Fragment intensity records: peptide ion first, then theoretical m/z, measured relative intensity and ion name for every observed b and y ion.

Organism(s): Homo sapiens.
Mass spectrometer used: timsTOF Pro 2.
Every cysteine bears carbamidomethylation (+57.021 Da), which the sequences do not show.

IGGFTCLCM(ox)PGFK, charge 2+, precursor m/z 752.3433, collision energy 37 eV
228.134 159 b3
448.255 999 y4
476.250 469 b5
595.291 230 y5
636.281 196 b6
749.365 442 b7
755.321 395 y6
868.406 387 y7
1028.436 646 y8
1056.431 262 b9
1129.484 305 y9
1333.574 204 y11
1390.595 209 y12

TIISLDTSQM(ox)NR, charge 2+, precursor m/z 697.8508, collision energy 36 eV
289.162 428 y2
415.255 490 b4
436.197 315 y3
564.256 380 y4
643.366 270 b6
651.288 214 y5
744.414 355 b7
752.336 999 y6
867.362 923 y7
959.504 110 b9
980.447 504 y8
1067.479 287 y9
1180.563 459 y10

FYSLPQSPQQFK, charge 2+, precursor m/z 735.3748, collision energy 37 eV
311.139 494 b2
398.171 590 b3
422.240 384 y3
511.255 96 b4
608.308 365 b5
647.351 438 y5
734.383 199 y6
736.366 255 b6
823.398 213 b7
862.442 154 y7
959.495 999 y8
1072.579 325 y9
1159.611 379 y10

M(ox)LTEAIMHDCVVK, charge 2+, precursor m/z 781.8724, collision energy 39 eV
246.181 694 y2
362.174 635 b3
491.217 428 b4
562.254 630 b5
620.307 118 y5
675.338 517 b6
757.366 999 y6
888.407 955 y7
943.438 394 b8
1001.491 900 y8
1058.464 359 b9
1072.528 580 y9
1201.570 541 y10
1302.618 521 y11
1317.564 802 b11
1416.632 153 b12

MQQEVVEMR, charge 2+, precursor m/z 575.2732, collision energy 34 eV
260.106 556 b2
306.159 924 y2
388.165 454 b3
435.202 544 y3
517.208 766 b4
534.270 590 y4
616.276 285 b5
633.339 830 y5
762.381 999 y6
890.440 619 y7
1018.499 500 y8

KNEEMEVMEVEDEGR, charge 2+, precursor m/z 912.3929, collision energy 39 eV
372.188 999 b3
605.253 533 y5
704.321 490 y6
761.313 818 b6
860.382 557 b7
964.404 442 y8
1063.472 303 y9
1120.465 297 b9

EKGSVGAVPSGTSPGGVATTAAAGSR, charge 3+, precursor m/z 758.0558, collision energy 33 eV
315.166 381 b3
319.172 736 y3
390.210 274 y4
402.198 413 b4
461.247 525 y5
532.284 522 y6
558.288 450 b6
558.294 999 y13^2+
579.293 306 b13^2+
601.810 647 y14^2+
629.325 274 b7
633.331 462 y7
684.841 294 b16^2+
728.394 468 b8
734.376 390 b17^2+
734.379 306 y8
769.894 355 b18^2+
772.887 502 y18^2+
805.416 407 y9
822.421 537 y19^2+
857.940 188 y20^2+
904.485 349 y10
906.460 306 b21^2+
912.479 292 b10
961.506 352 y11
1018.528 375 y12
1115.580 716 y13
1157.580 95 b13

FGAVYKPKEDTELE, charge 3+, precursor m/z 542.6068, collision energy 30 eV
261.145 999 y2
276.134 210 b3
375.203 593 b4
538.266 325 b5
568.293 827 b10^2+
618.817 421 b11^2+
626.309 413 y10^2+
666.361 413 b6
683.338 746 b12^2+
711.362 758 y12^2+
739.872 406 y13^2+
739.880 586 b13^2+
863.399 375 y7
1088.547 92 y9
1135.578 555 b10

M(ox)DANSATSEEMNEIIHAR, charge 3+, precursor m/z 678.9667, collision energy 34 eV
263.070 486 b2
334.107 592 b3
383.215 731 y3
492.258 832 y8^2+
496.299 296 y4
535.182 999 b5
609.383 502 y5
707.266 614 b7
715.341 982 y12^2+
750.859 826 y13^2+
794.375 809 y14^2+
851.397 804 y15^2+
852.469 954 y7
923.341 435 b9
983.509 558 y8
1112.552 709 y9

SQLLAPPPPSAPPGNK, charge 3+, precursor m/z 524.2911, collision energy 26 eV
329.182 682 b3
384.206 999 y8^2+
415.230 419 y4
432.732 211 y9^2+
442.266 596 b4
481.259 724 y10^2+
512.283 547 y5
513.303 659 b5
529.785 833 y11^2+
565.304 818 y12^2+
583.320 347 y6
610.356 875 b6
670.352 302 y7
707.409 253 b7
767.405 599 y8
804.461 501 b8
864.457 746 y9
961.510 200 y10
1059.583 241 b11